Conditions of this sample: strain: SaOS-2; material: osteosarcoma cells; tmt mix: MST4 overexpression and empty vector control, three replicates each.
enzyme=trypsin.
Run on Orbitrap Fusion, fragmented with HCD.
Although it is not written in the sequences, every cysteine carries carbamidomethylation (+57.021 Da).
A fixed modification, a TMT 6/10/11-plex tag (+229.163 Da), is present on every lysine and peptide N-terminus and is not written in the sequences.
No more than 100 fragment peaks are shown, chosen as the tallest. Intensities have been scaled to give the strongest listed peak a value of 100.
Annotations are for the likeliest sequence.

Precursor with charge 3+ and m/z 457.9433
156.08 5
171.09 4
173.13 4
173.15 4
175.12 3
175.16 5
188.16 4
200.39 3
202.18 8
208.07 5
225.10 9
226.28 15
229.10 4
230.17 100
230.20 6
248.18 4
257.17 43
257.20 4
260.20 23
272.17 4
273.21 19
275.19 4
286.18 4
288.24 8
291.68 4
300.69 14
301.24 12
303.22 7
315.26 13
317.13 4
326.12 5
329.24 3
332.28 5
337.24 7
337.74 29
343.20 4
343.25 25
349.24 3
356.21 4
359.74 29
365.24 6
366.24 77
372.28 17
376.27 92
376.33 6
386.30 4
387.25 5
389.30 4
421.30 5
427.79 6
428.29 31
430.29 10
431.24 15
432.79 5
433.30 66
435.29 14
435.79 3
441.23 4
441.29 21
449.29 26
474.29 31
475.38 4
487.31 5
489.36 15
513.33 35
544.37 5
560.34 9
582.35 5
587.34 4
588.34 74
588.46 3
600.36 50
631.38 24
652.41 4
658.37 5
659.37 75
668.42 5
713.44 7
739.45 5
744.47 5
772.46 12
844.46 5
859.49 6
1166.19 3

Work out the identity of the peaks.
376.27  y1 +K
513.33  y2 +H
257.17  y2^2
600.36  y3 +S
300.69  y3^2
713.44  y4 +L
343.25  b1 +I
474.29  b2 +M
588.34  b3 +N
659.37  b4 +A
772.46  b5 +L
859.49  b6 +S
582.35  y3-H2O
291.68  y3-H2O^2
315.26  a1
560.34  a3
631.38  a4
317.13  internal MNA
230.17  cleaved tag

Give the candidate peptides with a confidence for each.
IMNALSHK - very high

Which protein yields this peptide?
Nesprin-1 (SYNE1, Q8NF91), residues 4940 to 4947.

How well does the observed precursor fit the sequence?
Using the theoretical m/z of 457.9443, one obtains an error of -2.1 ppm.

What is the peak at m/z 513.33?
The annotation at m/z 513.33 is y2, which stands for the last 2 residues (HK), charge 1+.